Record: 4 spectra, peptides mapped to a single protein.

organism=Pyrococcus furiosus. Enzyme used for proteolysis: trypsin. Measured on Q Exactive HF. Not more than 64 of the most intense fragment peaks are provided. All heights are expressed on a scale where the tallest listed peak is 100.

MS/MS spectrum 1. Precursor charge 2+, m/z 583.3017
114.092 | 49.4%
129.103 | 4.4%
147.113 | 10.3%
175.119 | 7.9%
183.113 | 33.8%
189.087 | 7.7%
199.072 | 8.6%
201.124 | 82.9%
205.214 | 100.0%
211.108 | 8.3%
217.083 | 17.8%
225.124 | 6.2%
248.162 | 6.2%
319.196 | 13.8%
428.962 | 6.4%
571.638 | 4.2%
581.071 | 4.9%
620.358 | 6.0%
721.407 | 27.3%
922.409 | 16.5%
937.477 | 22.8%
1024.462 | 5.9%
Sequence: EVSETTSLATK (confident)
Marked peaks:
m/z 129.103: y1-H2O
m/z 147.113: y1
m/z 201.124: a2
m/z 211.108: b2-H2O
m/z 248.162: y2
m/z 319.196: y3
m/z 620.358: y6
m/z 721.407: y7
m/z 937.477: y9

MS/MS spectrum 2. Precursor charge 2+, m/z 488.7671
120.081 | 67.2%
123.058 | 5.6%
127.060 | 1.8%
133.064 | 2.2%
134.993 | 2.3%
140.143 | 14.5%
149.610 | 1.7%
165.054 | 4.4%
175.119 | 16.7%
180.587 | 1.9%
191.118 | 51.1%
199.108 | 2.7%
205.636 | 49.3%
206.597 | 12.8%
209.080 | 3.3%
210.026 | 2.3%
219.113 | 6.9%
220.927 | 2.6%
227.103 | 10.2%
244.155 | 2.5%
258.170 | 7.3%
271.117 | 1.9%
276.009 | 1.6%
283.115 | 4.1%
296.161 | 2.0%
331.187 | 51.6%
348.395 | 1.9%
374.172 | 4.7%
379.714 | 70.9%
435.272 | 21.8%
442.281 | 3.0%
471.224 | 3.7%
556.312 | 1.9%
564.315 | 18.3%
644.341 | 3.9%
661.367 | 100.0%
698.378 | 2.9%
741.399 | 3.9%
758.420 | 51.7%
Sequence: AFPPEFIR (confident)
Marked peaks:
m/z 120.081: F immonium
m/z 175.119: y1
m/z 191.118: a2
m/z 199.108: internal-PE-CO
m/z 219.113: b2
m/z 227.103: internal-PE
m/z 331.187: y5(2+)
m/z 374.172: internal-PEF
m/z 379.714: y6(2+)
m/z 435.272: y3
m/z 471.224: internal-FPPE
m/z 564.315: y4
m/z 644.341: y5-NH3
m/z 661.367: y5
m/z 741.399: y6-NH3
m/z 758.420: y6

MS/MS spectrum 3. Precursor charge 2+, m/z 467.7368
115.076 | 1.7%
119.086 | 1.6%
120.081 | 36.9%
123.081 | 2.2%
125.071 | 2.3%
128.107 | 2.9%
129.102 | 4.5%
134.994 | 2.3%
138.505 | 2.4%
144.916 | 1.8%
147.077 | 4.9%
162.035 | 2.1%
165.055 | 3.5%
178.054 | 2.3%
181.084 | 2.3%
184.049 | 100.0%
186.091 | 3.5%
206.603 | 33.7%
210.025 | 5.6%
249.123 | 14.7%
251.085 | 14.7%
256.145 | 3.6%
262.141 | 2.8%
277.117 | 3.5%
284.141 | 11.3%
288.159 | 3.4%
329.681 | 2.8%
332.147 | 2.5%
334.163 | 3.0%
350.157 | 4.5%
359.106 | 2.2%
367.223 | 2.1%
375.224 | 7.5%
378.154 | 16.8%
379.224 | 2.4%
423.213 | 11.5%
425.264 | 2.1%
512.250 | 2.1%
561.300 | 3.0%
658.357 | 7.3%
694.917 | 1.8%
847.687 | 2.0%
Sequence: FEPWLDK (confident)
Marked peaks:
m/z 120.081: F immonium
m/z 129.102: y1-H2O
m/z 249.123: a2
m/z 262.141: y2
m/z 277.117: b2
m/z 329.681: y5(2+)
m/z 375.224: y3
m/z 512.250: internal-PWLD
m/z 561.300: y4
m/z 658.357: y5

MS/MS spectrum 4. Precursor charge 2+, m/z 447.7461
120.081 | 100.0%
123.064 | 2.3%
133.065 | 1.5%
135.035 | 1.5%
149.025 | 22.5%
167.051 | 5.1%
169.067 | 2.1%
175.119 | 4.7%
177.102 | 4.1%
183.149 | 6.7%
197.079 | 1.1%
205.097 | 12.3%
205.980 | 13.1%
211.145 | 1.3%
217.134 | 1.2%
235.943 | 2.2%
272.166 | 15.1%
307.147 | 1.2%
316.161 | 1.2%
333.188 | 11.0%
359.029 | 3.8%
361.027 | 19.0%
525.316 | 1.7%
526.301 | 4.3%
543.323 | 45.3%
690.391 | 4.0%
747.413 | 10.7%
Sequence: FGFPLGTR (confident)
Marked peaks:
m/z 120.081: F immonium
m/z 175.119: y1
m/z 177.102: a2
m/z 183.149: internal-PL-CO
m/z 205.097: b2
m/z 211.145: internal-PL
m/z 272.166: y5(2+)
m/z 316.161: y3-NH3
m/z 333.188: y3
m/z 525.316: y5-H2O
m/z 526.301: y5-NH3
m/z 543.323: y5
m/z 690.391: y6
m/z 747.413: y7

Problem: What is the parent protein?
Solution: Thermostable carboxypeptidase 1 (PF0456, Q8U3L0).

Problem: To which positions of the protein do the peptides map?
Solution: AFPPEFIR (99-106), EVSETTSLATK (107-117), FEPWLDK (131-137), FGFPLGTR (223-230).

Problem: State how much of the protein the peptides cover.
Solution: 7% (34 of 499 residues).